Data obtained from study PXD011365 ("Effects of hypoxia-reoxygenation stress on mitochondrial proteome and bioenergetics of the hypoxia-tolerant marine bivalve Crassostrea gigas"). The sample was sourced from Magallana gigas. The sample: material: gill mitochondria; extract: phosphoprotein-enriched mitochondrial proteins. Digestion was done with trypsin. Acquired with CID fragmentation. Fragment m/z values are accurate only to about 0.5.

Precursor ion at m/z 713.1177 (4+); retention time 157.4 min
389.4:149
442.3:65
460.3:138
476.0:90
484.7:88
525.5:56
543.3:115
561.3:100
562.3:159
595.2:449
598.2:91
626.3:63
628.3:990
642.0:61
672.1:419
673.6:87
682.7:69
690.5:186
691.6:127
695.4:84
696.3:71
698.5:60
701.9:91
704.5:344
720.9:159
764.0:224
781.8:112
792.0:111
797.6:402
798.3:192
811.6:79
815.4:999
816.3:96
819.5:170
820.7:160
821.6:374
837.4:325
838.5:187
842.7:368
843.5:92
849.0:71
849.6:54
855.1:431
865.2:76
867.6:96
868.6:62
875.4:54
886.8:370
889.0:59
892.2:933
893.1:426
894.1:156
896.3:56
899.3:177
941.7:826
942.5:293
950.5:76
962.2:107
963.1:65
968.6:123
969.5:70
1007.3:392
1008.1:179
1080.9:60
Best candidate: SRVDANADDQIAKDLAVVMFETATLR
Estimated probability: 90%
Modified residues: none | Molecular formula: C121H201N35O42S | Mass error: +1.0 ppm | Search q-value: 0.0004 | Species: Magallana gigas | Residues whose order the peaks leave open: S1-A12, K13-A16, L25-R26
Annotated peaks: 389.4 is y3 | 460.3 is y4 | 561.3 is y5 | 690.5 is y6 | 837.4 is y7 | 968.6 is y8 | 797.6 is y14++ | 842.7 is b16++ | 562.3 is b16+++ | 892.2 is b17++ | 595.2 is b17+++ | 941.7 is b18++ | 628.3 is b18+++ | 1007.3 is b19++ | 720.9 is b20+++ | 764.0 is b21+++ | 855.1 is b24+++ | 442.3 is y4-H2O | 543.3 is y5-H2O | 819.5 is y7-H2O | 950.5 is y8-H2O | 626.3 is b6-NH3 | 838.5 is y7 13C | 969.5 is y8 13C